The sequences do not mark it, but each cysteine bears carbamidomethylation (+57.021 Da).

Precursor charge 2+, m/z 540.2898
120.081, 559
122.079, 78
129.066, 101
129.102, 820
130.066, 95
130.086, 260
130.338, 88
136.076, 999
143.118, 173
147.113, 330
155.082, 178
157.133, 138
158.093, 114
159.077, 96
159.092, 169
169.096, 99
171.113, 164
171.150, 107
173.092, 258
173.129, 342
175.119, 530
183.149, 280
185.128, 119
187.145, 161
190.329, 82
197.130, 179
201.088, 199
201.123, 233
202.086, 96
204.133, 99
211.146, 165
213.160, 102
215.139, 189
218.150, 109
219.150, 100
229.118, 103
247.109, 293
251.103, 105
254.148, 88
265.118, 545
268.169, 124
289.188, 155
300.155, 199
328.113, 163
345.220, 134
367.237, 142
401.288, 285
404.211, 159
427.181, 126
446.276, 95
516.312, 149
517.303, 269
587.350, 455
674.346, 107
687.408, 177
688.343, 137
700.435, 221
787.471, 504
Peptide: EYSLADLLR
Confidence: 0.99
Modified residues: none
Explained intensity: 32%
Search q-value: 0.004
From protein: tRNA uridine 5-carboxymethylaminomethyl modification enzyme MnmG (mnmG, Q1LHJ8)
Order taken from the database: E1-Y2
Fragment matches:
136.076  imm Y
158.093  y1-NH3
175.119  y1
265.118  a2
300.155  internal LAD
401.288  y3
516.312  y4
587.350  y5
700.435  y6
787.471  y7

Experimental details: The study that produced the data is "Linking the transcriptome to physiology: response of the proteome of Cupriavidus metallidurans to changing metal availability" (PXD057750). Species sampled: Cupriavidus metallidurans CH34. Cupriavidus metallidurans CH34 and its plasmid-free derivative AE104 were challenged with a toxic metal mix or starved of metals with EDTA and compared with untreated controls. Label-free bottom-up proteomics measured the proteome changes after 3 hours (1.5 cell duplications), in soluble and membrane fractions. Peptides were produced with trypsin as the protease. The spectra come from Orbitrap Exploris 480, and fragmentation was by HCD.